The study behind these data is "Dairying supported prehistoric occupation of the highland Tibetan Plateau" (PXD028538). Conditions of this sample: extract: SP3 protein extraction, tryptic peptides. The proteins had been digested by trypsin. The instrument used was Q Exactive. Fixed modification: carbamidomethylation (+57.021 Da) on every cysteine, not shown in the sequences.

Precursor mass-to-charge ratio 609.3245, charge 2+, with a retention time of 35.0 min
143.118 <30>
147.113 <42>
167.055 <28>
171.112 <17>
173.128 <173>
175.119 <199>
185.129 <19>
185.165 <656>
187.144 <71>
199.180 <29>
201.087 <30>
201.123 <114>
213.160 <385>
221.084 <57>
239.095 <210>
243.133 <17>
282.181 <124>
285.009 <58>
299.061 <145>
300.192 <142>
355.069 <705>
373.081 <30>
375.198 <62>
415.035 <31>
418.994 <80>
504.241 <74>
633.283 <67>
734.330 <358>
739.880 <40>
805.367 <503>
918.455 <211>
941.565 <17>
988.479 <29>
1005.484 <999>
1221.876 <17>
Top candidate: LVSLATEQ(deam)AER
Certainty: confident
Calculated mass: 1216.6299 Da; Mass error: +3.7 ppm
Assigned peaks:
  175.119 y1 +R
  375.198 y3 +AE
  504.241 y4 +Q(deam)
  633.283 y5 +E
  734.330 y6 +T
  805.367 y7 +A
  918.455 y8 +L
  1005.484 y9 +S
  213.160 b2 +LV
  300.192 b3 +S
  282.181 b3-H2O
  185.165 a2
  173.128 int(SL-CO)
  185.129 int(LA)
  201.087 int(Q(deam)A)
  201.123 int(SL)